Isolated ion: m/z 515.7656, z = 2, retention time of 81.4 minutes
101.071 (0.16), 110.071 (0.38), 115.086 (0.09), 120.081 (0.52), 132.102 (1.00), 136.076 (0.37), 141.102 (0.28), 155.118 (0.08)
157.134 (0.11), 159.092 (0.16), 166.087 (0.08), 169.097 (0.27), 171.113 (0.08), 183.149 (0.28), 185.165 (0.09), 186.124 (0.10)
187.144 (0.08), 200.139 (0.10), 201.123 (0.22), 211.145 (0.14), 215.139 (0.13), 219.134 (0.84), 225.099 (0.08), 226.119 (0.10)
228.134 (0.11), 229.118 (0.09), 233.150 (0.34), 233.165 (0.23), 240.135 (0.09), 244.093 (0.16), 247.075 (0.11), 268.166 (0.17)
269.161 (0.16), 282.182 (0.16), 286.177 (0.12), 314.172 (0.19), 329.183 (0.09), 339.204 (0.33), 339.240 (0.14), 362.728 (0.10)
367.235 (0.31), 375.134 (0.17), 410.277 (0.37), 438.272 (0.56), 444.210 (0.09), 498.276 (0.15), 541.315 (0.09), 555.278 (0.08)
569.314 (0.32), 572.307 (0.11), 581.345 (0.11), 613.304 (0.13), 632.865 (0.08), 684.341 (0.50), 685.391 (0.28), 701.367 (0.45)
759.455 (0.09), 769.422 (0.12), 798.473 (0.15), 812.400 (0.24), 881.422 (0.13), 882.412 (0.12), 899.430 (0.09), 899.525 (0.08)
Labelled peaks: y1 = 132.10, y2 = 219.13, b2 = 169.10, b3 = 282.18, b4 = 339.20, b5 = 438.27, b6 = 569.31, b7 = 684.34, b8 = 812.40, b9 = 899.43, y2-H2O = 201.12, y3-H2O = 329.18, y4-H2O = 444.21, b9-H2O = 881.42, b9-NH3 = 882.41, a2 = 141.10, a5 = 410.28, a6 = 541.32, int. IG = 171.11, int. PI-CO = 183.15, int. PI = 211.15, int. DQ = 244.09, int. MD = 247.08, int. PIG = 268.17, int. PIGV = 367.24, int. MDQ = 375.13, int. PIGVM = 498.28, int. PIGVMD = 613.30, imm(Q) = 101.07
Possible identities:
1) APIGVMDQSL [99%]
Calculated monoisotopic mass: 1029.5165 Da
Precursor mass error: +0.2 ppm
Order taken from the database: A1-P2

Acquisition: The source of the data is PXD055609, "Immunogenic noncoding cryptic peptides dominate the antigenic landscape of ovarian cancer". The sample comes from Homo sapiens. The study asks whether HLA class I presents immunogenic cryptic peptides from noncoding genomic regions in ovarian cancer. HLA-I immunopeptidomics combined with RNA sequencing was applied to five metastatic ovarian tumors, and prioritized cryptic peptides were tested for stimulation of autologous CD8+ T cells. Experimental condition: clinical group: metastatic ovarian cancer; extract: HLA class I immunopeptidome. No digest: the peptides were measured without adding a protease. The instrument in this experiment was Orbitrap Eclipse; ions were fragmented by HCD.